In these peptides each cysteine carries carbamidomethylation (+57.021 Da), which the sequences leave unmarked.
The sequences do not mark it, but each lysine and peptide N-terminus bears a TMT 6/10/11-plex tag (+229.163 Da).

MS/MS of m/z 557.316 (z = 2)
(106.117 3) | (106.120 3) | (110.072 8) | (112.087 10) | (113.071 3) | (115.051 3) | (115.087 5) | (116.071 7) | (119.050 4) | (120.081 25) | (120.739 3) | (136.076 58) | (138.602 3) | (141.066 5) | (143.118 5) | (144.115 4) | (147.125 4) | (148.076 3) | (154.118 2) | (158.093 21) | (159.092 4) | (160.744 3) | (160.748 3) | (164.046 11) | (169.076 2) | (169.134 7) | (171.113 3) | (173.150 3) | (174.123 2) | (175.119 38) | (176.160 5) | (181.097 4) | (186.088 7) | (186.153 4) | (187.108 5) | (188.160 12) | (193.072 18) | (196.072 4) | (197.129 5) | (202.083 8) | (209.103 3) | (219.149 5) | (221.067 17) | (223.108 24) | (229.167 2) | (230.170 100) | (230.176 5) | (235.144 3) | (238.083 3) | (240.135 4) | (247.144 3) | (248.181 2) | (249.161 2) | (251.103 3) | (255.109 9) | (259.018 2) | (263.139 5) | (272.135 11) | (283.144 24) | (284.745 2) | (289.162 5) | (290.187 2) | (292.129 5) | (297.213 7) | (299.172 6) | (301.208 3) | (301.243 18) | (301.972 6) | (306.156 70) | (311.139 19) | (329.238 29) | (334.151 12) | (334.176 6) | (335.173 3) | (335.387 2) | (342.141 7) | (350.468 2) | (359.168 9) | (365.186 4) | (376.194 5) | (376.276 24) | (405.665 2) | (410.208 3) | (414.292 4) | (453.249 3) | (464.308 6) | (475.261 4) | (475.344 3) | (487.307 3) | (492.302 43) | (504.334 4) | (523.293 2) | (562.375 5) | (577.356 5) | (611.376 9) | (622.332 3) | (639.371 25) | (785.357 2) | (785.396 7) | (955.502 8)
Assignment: VYFVSNR [99%]
PTMs: only the fixed ones; Chemical formula: C49[13C]4H81N12[15N]O13; Theoretical neutral mass: 1112.6181 Da; Cleavages seen: 6 of 6; Protein match: Dynein axonemal assembly factor 1 homolog (sds22, Q9U3W5); Protein positions: 132-138
Peaks accounted for: 112.09: imm R-NH3, 120.08: imm F, 136.08: imm Y, 158.09: y1-NH3, 175.12: y1, 230.17: cleaved tag, 272.14: y2-NH3, 289.16: y2, 301.24: a1, 329.24: b1, 334.18: internal FVS, 359.17: y3-NH3, 376.19: y3, 410.21: internal YFV, 464.31: a2, 475.26: y4, 492.30: b2, 611.38: a3, 622.33: y5, 639.37: b3, 785.40: y6

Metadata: The specimen is from Drosophila melanogaster. Digestion protease: trypsin. Fragmentation = HCD.